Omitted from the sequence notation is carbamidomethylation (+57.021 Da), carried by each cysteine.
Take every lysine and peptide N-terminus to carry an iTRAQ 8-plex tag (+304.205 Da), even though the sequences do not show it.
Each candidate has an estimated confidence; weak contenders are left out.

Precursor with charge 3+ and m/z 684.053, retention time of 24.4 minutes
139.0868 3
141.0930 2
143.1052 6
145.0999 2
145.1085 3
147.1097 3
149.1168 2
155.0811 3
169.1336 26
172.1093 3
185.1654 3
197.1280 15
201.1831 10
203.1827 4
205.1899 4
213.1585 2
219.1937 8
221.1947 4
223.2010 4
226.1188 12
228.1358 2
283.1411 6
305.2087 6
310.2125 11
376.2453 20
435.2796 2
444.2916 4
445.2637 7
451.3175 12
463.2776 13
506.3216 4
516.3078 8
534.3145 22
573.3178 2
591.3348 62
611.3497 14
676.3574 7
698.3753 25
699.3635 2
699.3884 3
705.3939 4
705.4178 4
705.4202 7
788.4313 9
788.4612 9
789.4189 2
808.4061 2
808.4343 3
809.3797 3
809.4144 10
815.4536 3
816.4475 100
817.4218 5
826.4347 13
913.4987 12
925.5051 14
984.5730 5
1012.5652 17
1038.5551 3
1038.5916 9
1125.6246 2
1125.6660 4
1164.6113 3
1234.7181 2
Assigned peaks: 451.3175 (y(1)); 611.3497 (y(2)); 698.3753 (y(3)); 826.4347 (y(4)); 925.5051 (y(5)); 1038.5916 (y(6)); 1234.7181 (y(8)); 376.2453 (b(1)); 463.2776 (b(2)); 534.3145 (b(3)); 591.3348 (b(4)); 816.4475 (b(6)); 913.4987 (b(7)); 1012.5652 (b(8)); 1125.6660 (b(9)); 808.4343 (y(4)-H2O); 809.4144 (y(4)-NH3); 445.2637 (b(2)-H2O); 516.3078 (b(3)-H2O); 573.3178 (b(4)-H2O); 435.2796 (a(2)); 506.3216 (a(3)); 984.5730 (a(8)); 155.0811 (int. GP); 169.1336 (int. PV-CO); 185.1654 (int. VL-CO); 197.1280 (int. PV); 213.1585 (int. VL); 226.1188 (int. PQ); 283.1411 (int. GPQ); 310.2125 (int. PVL); 305.2087 (intact tag)
Match: ASAGPQPVLVQSCK, confident, 99%
Modified residues: only the fixed ones | Formula: C75[13C]14H152N24[15N]2O26S | Monoisotopic mass: 2049.1502 Da | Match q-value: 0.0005 | Protein: Talin 1 (TLN1, A0ABI7X3Y4) | Organism: Felis catus | Precursor neutral mass: 2049.137 Da

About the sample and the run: Taxonomy: Felis catus. Conditions of this sample: time: 7 days post-infection. The peptides result from digestion with trypsin. Run on TripleTOF 5600.